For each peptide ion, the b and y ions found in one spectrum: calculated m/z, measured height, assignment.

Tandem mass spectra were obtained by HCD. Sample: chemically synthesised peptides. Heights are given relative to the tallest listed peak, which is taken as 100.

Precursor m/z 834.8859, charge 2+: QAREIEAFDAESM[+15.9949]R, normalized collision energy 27
```
175.119 6 y1
356.204 6 b3
409.186 21 y3
609.266 100 y5
727.373 28 b6
942.399 12 y8
945.479 6 b8
1060.506 88 b9
1260.585 22 b11
```

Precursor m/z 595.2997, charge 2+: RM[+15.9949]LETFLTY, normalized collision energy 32
```
182.081 64 y1
273.639 1 b4 2+
283.129 82 y2
304.144 1 b2
324.163 4 b5 2+
396.213 2 y3
397.697 1 b6 2+
417.228 3 b3
454.239 1 b7 2+
504.763 13 b8 2+
546.270 10 b4
647.318 34 b5
794.387 100 b6
907.471 73 b7
1008.518 13 b8
```

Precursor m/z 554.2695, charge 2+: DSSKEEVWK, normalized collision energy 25
```
147.113 41 y1
203.066 10 b2
290.098 1 b3
333.192 37 y2
409.724 9 y6 2+
418.193 3 b4
432.261 12 y3
453.240 50 y7 2+
481.217 2 b8 2+
496.756 100 y8 2+
547.236 7 b5
561.303 10 y4
676.278 12 b6
690.346 28 y5
775.347 27 b7
818.441 11 y6
905.473 16 y7
961.426 17 b8
992.505 1 y8
```

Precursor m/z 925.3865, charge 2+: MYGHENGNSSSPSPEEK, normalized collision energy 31
```
147.113 11 y1
276.155 28 y2
352.133 4 b3
489.191 37 b4
502.251 100 y4
589.283 19 y5
618.234 51 b5
686.336 75 y6
732.277 20 b6
749.824 47 y14 2+
773.368 23 y7
778.335 52 y15 2+
789.298 5 b7
859.866 20 y16 2+
903.341 17 b8
947.432 20 y9
990.373 13 b9
1061.475 4 y10
1077.405 6 b10
1118.496 26 y11
1164.438 20 b11
1232.539 38 y12
1348.522 20 b13
1361.582 34 y13
1555.662 4 y15
1574.618 4 b15
```

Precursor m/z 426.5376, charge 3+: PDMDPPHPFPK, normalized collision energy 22
```
147.113 1 y1
213.087 8 b2
244.166 6 y2
244.647 1 y4 2+
313.176 5 y5 2+
344.127 2 b3
361.703 2 y6 2+
391.234 1 y3
395.663 8 b7 2+
410.229 100 y7 2+
444.189 1 b8 2+
459.154 41 b4
467.743 2 y8 2+
488.287 10 y4
517.724 6 b9 2+
533.263 5 y9 2+
556.207 2 b5
566.250 1 b10 2+
590.776 10 y10 2+
625.346 1 y5
653.260 2 b6
722.398 2 y6
790.319 1 b7
819.451 4 y7
934.478 1 y8
1034.440 1 b9
```

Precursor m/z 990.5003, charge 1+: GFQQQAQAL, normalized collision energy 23
```
205.097 1 b2
331.198 2 y3
333.156 7 b3
402.235 1 y4
461.214 12 b4
530.293 16 y5
589.273 34 b5
658.352 13 y6
660.310 63 b6
786.410 9 y7
788.369 61 b7
859.406 100 b8
933.479 1 y8
```

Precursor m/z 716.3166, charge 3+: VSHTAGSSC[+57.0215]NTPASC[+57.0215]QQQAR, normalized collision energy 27
```
175.119 6 y1
246.156 8 y2
324.167 5 b3
364.172 1 b8 2+
374.215 9 y3
395.685 3 y6 2+
425.214 5 b4
439.201 6 y7 2+
444.187 2 b9 2+
474.719 1 y8 2+
496.251 6 b5
501.209 12 b10 2+
502.273 7 y4
523.246 100 y9 2+
551.733 48 b11 2+
553.273 3 b6
573.770 11 y10 2+
600.259 2 b12 2+
630.332 10 y5
635.778 3 b13 2+
640.305 5 b7
679.294 2 b14 2+
727.337 4 b8
790.362 14 y6
823.338 1 b16 2+
877.394 27 y7
887.368 8 b9
948.432 12 y8
1001.411 13 b10
1045.484 98 y9
1102.458 23 b11
1146.532 4 y10
1260.575 1 y11
1270.548 2 b13
```

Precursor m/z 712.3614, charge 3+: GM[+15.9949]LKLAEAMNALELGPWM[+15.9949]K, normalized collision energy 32
```
147.113 64 y1
294.148 35 y2
480.228 17 y3
538.267 32 b10 2+
573.786 67 b11 2+
577.280 65 y4
630.364 16 b6
634.302 100 y5
747.386 53 y6
759.407 27 b7
830.444 64 b8
876.428 53 y7
961.485 45 b9
989.512 37 y8
1146.565 32 b11
```

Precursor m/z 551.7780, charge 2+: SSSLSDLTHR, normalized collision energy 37
```
175.071 15 b2
175.119 23 y1
262.103 9 b3
312.178 10 y2
321.172 1 y5 2+
364.688 6 y6 2+
375.187 1 b4
413.226 20 y3
421.230 4 y7 2+
462.219 1 b5
464.746 3 y8 2+
508.262 2 y9 2+
526.310 44 y4
577.246 1 b6
641.337 27 y5
728.369 100 y6
841.453 23 y7
928.485 26 y8
1015.517 2 y9
```

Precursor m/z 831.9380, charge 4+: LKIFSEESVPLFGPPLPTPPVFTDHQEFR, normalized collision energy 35
```
175.119 12 y1
226.119 6 y3 2+
242.186 2 b2
322.187 6 y2
451.230 3 y3
458.226 3 y11 3+
524.260 3 y13 3+
540.249 2 y8 2+
579.289 5 y4
589.783 3 y9 2+
594.305 3 y15 3+
626.656 34 y16 3+
638.309 7 y10 2+
686.836 100 y11 2+
716.347 16 y5
718.413 3 b6
737.360 6 y12 2+
785.886 10 y13 2+
842.428 7 y14 2+
890.954 5 y15 2+
932.422 4 y7
939.481 19 y16 2+
1033.556 15 b9
1079.490 7 y8
1275.612 9 y10
1372.664 12 y11
1447.783 5 b13
1570.765 6 y13
```

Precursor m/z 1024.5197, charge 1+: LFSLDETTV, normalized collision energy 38
```
118.086 2 y1
219.134 16 y2
261.160 100 b2
348.192 60 b3
576.303 3 b5
```

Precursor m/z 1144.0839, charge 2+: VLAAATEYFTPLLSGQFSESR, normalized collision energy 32
```
175.119 16 y1
213.160 32 b2
262.151 21 y2
284.197 32 b3
355.234 19 b4
391.194 5 y3
426.271 9 b5
478.226 7 y4
625.294 10 y5
753.353 4 y6
810.374 18 y7
819.425 8 b8
897.406 37 y8
1010.490 16 y9
1123.574 8 y10
1220.627 100 y11
1321.675 37 y12
1468.743 29 y13
1631.806 16 y14
1760.849 6 y15
1861.897 6 y16
```